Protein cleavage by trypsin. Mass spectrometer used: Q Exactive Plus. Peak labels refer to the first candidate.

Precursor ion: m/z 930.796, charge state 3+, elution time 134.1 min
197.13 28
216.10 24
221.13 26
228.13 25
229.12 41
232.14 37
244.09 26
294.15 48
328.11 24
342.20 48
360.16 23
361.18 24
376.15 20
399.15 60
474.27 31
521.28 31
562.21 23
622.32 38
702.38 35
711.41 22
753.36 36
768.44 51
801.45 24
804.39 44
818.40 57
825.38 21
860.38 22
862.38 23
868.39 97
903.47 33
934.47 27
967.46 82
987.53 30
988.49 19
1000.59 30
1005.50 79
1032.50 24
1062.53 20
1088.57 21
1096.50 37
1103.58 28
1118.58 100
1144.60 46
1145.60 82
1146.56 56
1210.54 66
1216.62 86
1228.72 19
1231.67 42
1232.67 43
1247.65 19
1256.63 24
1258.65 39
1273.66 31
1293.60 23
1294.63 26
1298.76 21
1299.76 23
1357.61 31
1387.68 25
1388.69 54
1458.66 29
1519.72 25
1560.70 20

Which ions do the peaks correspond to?
y2 = 294.15, y4 = 521.28, y5 = 622.32, y6 = 753.36, y7-CH4SO = 804.39, y7 = 868.39, b16-H2O++ = 903.47, b8 = 934.47, y8 = 967.46, b9 = 1005.50, y9-CH4SO = 1032.50, y9 = 1096.50, b10 = 1118.58, y10 = 1210.54, b11 = 1231.67, b11 iso1 = 1232.67, y11 = 1357.61, y12 = 1458.66

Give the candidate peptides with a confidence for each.
  LKDSQNTFALLTTFNEVDMTNLM(ox)K (prob. 99%)

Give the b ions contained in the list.
b8, b9, b10 and b11.